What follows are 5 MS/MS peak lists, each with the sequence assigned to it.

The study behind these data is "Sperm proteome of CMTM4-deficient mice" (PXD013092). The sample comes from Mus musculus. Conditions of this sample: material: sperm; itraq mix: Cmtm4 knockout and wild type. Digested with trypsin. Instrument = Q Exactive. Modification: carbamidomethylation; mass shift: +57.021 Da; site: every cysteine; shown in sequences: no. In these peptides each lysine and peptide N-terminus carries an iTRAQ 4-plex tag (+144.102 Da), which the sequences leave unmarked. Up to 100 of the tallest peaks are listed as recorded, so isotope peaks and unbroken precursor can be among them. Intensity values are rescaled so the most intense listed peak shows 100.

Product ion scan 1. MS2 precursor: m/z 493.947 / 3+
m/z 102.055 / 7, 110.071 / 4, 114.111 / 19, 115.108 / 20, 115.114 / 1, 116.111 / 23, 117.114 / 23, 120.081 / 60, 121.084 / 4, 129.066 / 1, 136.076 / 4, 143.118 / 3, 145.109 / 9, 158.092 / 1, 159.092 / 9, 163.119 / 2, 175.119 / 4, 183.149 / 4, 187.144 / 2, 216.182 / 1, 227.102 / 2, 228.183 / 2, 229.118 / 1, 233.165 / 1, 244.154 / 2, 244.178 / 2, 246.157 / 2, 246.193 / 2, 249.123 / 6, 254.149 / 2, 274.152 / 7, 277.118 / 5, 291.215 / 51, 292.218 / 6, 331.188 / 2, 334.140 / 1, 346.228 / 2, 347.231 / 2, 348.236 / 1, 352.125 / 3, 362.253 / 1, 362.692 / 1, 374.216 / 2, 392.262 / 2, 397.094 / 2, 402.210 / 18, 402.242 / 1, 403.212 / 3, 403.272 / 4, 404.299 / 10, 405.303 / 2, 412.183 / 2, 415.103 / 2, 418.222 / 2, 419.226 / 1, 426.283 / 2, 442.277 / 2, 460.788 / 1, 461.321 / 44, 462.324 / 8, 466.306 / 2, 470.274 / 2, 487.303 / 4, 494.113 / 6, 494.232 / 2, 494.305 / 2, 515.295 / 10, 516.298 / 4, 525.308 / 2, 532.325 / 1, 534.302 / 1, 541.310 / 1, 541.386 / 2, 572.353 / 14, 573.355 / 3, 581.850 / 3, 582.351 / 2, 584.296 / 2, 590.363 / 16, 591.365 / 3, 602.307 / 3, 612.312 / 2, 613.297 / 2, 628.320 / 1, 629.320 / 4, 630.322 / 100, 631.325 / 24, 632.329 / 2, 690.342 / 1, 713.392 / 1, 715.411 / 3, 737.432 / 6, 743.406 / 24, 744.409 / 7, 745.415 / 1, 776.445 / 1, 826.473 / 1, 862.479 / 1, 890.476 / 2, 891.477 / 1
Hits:
#1 EQIDIFEGIK (99%)
Monoisotopic mass: 1478.8224 Da | Organism: Mus musculus | Observed mass: 1478.819 Da | Residues whose order the peaks leave open: none
Peak annotations: 291.22 = y1, 404.30 = y2, 461.32 = y3, 590.36 = y4, 737.43 = y5, 274.15 = b1, 402.21 = b2, 515.30 = b3, 630.32 = b4, 743.41 = b5, 890.48 = b6, 572.35 = y4-H2O, 612.31 = b4-H2O, 613.30 = b4-NH3, 246.16 = a1, 374.22 = a2, 487.30 = a3, 715.41 = a5, 862.48 = a6, 229.12 = internal-ID, 249.12 = internal-FE-CO, 277.12 = internal-FE, 334.14 = internal-FEG, 102.06 = Imm-E, 120.08 = Imm-F, 145.11 = intact tag, 114.11 = reporter, 115.11 = reporter, 115.11 = reporter, 116.11 = reporter, 117.11 = reporter, 121.08 = Imm-F isotope, 292.22 = y1 isotope, 403.21 = b2 isotope, 405.30 = y2 isotope, 462.32 = y3 isotope, 516.30 = b3 isotope, 573.36 = y4-H2O isotope, 591.37 = y4 isotope, 631.33 = b4 isotope, 632.33 = b4 2nd isotope, 744.41 = b5 isotope, 745.42 = b5 2nd isotope, 891.48 = b6 isotope

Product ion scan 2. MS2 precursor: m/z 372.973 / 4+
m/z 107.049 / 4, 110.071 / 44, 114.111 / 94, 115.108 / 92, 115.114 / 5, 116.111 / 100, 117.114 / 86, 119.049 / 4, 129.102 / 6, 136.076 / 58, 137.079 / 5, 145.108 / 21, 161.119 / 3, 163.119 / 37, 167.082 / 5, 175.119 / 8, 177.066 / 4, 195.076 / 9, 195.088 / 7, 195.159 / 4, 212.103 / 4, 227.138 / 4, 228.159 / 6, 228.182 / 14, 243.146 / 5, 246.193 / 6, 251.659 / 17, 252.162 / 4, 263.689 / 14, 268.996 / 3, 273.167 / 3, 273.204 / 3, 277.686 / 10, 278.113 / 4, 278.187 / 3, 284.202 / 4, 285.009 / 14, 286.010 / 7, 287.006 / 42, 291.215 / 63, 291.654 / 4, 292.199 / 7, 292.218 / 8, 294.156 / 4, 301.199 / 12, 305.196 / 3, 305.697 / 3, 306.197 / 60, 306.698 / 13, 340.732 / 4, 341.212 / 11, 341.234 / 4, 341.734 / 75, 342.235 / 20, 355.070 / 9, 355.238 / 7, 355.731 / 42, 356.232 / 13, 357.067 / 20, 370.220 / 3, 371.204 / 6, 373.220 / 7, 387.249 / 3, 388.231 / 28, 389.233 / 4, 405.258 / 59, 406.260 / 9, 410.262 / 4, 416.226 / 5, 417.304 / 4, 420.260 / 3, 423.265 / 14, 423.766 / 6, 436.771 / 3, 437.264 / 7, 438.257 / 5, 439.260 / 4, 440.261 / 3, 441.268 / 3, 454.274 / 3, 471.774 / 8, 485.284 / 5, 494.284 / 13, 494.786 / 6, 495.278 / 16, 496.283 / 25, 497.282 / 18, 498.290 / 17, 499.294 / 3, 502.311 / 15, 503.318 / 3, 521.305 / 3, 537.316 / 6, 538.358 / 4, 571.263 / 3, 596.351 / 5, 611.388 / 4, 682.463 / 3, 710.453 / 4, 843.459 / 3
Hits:
#1 KHGVYNPNK (99%)
Monoisotopic mass: 1487.8574 Da | Organism: Mus musculus | Observed mass: 1487.863 Da | Residues whose order the peaks leave open: none
Peak annotations: 291.22 = y1, 405.26 = y2, 502.31 = y3, 251.66 = y3++, 417.30 = b1, 277.69 = b2++, 611.39 = b3, 306.20 = b3++, 710.45 = b4, 355.73 = b4++, 437.26 = b5++, 494.28 = b6++, 273.20 = y1-H2O, 387.25 = y2-H2O, 388.23 = y2-NH3, 485.28 = y3-NH3, 243.15 = y3-NH3++, 682.46 = a4, 195.09 = internal-HG, 212.10 = internal-NP, 278.11 = internal-YN, 294.16 = internal-HGV, 110.07 = Imm-H, 136.08 = Imm-Y, 145.11 = intact tag, 114.11 = reporter, 115.11 = reporter, 115.11 = reporter, 116.11 = reporter, 117.11 = reporter, 137.08 = Imm-Y isotope, 252.16 = y3++ isotope, 278.19 = b2++ isotope, 292.22 = y1 isotope, 306.70 = b3++ isotope, 356.23 = b4++ isotope, 389.23 = y2-NH3 isotope, 406.26 = y2 isotope, 494.79 = b6++ isotope, 503.32 = y3 isotope

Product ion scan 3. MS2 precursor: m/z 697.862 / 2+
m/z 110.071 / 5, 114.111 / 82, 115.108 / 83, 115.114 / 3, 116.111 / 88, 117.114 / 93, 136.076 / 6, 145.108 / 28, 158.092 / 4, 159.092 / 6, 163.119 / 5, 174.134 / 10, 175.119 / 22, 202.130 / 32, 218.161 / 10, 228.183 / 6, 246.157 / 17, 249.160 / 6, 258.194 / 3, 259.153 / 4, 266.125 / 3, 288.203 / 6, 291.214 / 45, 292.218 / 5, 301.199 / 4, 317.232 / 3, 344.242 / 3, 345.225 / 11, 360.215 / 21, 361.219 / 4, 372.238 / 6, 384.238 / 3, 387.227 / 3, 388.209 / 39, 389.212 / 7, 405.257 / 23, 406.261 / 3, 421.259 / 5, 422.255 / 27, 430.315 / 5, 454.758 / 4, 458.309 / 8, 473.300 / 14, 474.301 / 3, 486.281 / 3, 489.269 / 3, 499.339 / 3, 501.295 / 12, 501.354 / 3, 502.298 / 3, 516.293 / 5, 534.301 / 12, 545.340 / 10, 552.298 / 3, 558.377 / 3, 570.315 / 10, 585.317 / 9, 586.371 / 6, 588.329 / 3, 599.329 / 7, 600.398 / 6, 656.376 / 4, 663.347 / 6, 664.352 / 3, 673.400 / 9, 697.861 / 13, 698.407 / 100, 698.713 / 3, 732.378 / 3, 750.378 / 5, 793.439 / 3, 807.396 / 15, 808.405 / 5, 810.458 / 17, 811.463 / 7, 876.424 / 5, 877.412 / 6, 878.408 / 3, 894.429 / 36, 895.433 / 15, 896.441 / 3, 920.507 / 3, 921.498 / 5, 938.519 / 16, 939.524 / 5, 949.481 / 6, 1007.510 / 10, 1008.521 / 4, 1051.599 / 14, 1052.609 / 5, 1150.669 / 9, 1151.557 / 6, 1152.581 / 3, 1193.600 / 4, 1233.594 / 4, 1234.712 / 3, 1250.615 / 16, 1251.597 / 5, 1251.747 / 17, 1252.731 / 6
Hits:
#1 GWISGSEENK (99%)
Monoisotopic mass: 1393.7081 Da | Organism: Mus musculus | Observed mass: 1393.709 Da | Residues whose order the peaks leave open: none
Peak annotations: 291.21 = y1, 405.26 = y2, 534.30 = y3, 663.35 = y4, 750.38 = y5, 807.40 = y6, 894.43 = y7, 1007.51 = y8, 1193.60 = y9, 202.13 = b1, 388.21 = b2, 501.30 = b3, 588.33 = b4, 732.38 = b6, 516.29 = y3-H2O, 876.42 = y7-H2O, 877.41 = y7-NH3, 570.32 = b4-H2O, 174.13 = a1, 360.22 = a2, 473.30 = a3, 697.86 = precursor++, 159.09 = Imm-W, 145.11 = intact tag, 114.11 = reporter, 115.11 = reporter, 115.11 = reporter, 116.11 = reporter, 117.11 = reporter, 292.22 = y1 isotope, 361.22 = a2 isotope, 389.21 = b2 isotope, 406.26 = y2 isotope, 474.30 = a3 isotope, 502.30 = b3 isotope, 664.35 = y4 isotope, 808.41 = y6 isotope, 878.41 = y7-NH3 isotope, 895.43 = y7 isotope, 896.44 = y7 2nd isotope, 1008.52 = y8 isotope

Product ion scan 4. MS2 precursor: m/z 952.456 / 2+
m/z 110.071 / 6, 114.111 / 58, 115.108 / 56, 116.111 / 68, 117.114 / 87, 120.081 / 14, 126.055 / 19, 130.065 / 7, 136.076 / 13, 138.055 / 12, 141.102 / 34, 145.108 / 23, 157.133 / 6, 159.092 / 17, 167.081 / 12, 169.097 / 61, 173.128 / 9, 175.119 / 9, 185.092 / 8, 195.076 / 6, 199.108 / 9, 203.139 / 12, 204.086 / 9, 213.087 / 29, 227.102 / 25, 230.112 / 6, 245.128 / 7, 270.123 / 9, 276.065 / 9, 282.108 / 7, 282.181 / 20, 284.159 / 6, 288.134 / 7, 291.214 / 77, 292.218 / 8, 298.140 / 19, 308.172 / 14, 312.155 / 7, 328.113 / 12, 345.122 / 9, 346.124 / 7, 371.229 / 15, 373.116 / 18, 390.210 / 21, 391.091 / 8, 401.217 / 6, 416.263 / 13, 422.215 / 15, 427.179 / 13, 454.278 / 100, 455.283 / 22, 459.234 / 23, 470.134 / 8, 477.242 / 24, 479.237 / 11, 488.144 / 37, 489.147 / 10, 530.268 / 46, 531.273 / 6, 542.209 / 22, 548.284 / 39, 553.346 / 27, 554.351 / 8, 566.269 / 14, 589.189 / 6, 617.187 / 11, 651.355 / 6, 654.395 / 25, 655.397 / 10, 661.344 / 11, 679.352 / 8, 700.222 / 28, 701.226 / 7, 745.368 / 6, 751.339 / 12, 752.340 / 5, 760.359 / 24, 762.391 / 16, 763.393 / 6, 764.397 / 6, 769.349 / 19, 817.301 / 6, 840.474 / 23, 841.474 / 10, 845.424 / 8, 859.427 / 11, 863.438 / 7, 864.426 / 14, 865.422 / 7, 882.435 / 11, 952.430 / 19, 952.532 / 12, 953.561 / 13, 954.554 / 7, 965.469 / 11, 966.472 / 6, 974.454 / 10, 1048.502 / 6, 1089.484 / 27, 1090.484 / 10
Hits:
#1 SSASAPDVDDPEAFPALA (99%)
Monoisotopic mass: 1902.8969 Da | Organism: Mus musculus | Observed mass: 1902.897 Da | Residues whose order the peaks leave open: S1-A3, P6-D7, P11-F14, P15-A16, L17-A18
Peak annotations: 203.14 = y2, 371.23 = y4, 390.21 = b3, 477.24 = b4, 548.28 = b5, 760.36 = b7, 859.43 = b8, 974.45 = b9, 1089.48 = b10, 459.23 = b4-H2O, 530.27 = b5-H2O, 120.08 = Imm-F, 145.11 = intact tag, 114.11 = reporter, 115.11 = reporter, 116.11 = reporter, 117.11 = reporter, 531.27 = b5-H2O isotope, 1090.48 = b10 isotope

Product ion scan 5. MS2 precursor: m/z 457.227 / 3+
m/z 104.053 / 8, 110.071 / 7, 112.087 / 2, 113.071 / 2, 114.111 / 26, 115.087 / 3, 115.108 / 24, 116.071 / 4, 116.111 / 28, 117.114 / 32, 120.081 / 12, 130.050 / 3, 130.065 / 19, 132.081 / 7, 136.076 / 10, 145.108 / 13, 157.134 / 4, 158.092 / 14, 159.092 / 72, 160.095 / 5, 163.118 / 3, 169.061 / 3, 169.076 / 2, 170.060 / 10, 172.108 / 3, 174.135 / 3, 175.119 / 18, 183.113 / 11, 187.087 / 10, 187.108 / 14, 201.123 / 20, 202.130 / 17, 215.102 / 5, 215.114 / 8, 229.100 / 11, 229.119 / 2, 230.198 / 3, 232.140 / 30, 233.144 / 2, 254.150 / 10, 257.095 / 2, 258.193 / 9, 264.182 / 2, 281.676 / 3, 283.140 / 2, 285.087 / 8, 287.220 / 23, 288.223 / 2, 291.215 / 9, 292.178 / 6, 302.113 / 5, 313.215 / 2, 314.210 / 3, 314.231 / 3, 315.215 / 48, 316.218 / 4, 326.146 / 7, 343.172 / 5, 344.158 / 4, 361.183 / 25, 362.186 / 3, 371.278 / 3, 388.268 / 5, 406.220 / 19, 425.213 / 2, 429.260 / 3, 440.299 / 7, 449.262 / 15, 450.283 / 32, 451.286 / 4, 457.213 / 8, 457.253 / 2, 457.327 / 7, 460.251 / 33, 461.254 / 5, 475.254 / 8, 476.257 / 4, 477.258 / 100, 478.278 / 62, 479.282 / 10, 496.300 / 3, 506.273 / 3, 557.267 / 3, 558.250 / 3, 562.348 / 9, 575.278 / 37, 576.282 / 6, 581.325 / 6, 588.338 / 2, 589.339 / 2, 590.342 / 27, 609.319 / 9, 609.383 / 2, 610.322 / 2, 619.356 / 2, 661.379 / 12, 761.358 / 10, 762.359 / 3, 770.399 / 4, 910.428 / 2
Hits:
#1 GIYMWDVEGR (99%)
Monoisotopic mass: 1368.6618 Da | Organism: Mus musculus | Observed mass: 1368.659 Da | Residues whose order the peaks leave open: none
Peak annotations: 175.12 = y1, 232.14 = y2, 361.18 = y3, 460.25 = y4, 575.28 = y5, 761.36 = y6, 202.13 = b1, 315.22 = b2, 478.28 = b3, 609.32 = b4, 910.43 = b6, 158.09 = y1-NH3, 215.11 = y2-NH3, 343.17 = y3-H2O, 344.16 = y3-NH3, 557.27 = y5-H2O, 558.25 = y5-NH3, 174.14 = a1, 287.22 = a2, 450.28 = a3, 581.33 = a4, 187.11 = internal-DV-CO, 201.12 = internal-VE-CO, 215.10 = internal-DV, 229.12 = internal-VE, 302.11 = internal-WD, 104.05 = Imm-M, 112.09 = Imm-R-NH3, 136.08 = Imm-Y, 159.09 = Imm-W, 145.11 = intact tag, 114.11 = reporter, 115.11 = reporter, 116.11 = reporter, 117.11 = reporter, 160.10 = Imm-W isotope, 233.14 = y2 isotope, 288.22 = a2 isotope, 316.22 = b2 isotope, 362.19 = y3 isotope, 451.29 = a3 isotope, 461.25 = y4 isotope, 479.28 = b3 isotope, 576.28 = y5 isotope, 610.32 = b4 isotope, 762.36 = y6 isotope